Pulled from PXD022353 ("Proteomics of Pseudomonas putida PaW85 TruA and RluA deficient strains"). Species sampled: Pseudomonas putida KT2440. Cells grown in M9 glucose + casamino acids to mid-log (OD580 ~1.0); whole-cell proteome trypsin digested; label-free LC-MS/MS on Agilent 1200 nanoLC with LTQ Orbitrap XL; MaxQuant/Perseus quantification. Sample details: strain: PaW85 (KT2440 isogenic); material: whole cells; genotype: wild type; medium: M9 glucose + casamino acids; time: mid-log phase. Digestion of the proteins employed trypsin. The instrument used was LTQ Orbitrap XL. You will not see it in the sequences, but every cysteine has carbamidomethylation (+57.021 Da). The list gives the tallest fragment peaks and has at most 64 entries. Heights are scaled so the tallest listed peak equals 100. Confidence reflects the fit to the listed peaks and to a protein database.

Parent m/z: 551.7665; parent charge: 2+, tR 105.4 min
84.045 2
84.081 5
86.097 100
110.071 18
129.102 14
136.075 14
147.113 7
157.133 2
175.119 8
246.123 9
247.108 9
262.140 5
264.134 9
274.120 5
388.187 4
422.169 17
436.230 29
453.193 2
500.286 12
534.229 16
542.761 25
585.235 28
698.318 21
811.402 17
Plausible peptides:
1. QYLLYCDK, firm
Chemical formula: C50H75N11O15S; Explained intensity: 75%; Cleavages seen: 6 of 7; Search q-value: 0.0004; Protein match: tRNA sulfurtransferase (thiI, Q88CY4); Protein's organism: Pseudomonas putida; Observed mass: 1101.518 Da
Peak identities:
  84.045 imm Q-17
  84.081 imm K-17
  86.097 imm L/I
  129.102 y1-18
  136.075 imm Y
  147.113 y1
  262.140 y2
  264.134 a2
  274.120 b2-18
  388.187 b3-17
  422.169 y3
  500.286 b4-18
  542.761 p-18(2+)
  585.235 y4
  698.318 y5
  811.402 y6